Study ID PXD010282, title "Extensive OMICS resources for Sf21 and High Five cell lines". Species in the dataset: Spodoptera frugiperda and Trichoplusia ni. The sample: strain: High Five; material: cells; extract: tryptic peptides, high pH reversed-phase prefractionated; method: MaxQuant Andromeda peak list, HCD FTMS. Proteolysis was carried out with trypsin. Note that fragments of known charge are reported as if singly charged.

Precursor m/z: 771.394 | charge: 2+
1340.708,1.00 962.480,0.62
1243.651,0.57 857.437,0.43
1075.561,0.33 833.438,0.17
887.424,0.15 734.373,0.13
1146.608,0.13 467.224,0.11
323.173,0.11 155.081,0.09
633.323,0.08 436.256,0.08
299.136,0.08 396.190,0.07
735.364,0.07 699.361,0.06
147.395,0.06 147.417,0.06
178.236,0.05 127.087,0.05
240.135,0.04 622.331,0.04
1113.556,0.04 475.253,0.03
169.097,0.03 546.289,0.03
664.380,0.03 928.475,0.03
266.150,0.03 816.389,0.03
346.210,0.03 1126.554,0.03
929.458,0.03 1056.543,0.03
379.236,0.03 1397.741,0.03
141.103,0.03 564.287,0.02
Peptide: (carb)-TGPPAIEVTSAEQAK (very likely, 90%)
Mods: carbamylation on the N-terminus
Backbone bonds with an ion: 12 of 14
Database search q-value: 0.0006
From protein: Protein disulfide-isomerase (LOC113501048, A0A7E5WAY7)
Location: 130-144
Neutral mass: 1540.773 Da
Stretches of unproven order: Q13-K15
Peak annotations: y3 (346.21), y4 (475.25), y5 (546.29), y6 (633.32), y7 (734.37), y8 (833.44), y9 (962.48), y10 (1075.56), y11 (1146.61), y12 (1243.65), y12++ (622.33), y13 (1340.71), y14 (1397.74), y14++ (699.36), b3 (299.14), b4 (396.19), b5 (467.22), int GP-CO (127.09), int PA-CO (141.10), int GP (155.08), int PA (169.10), int PPA (266.15), int GPPA (323.17), int PPAI (379.24)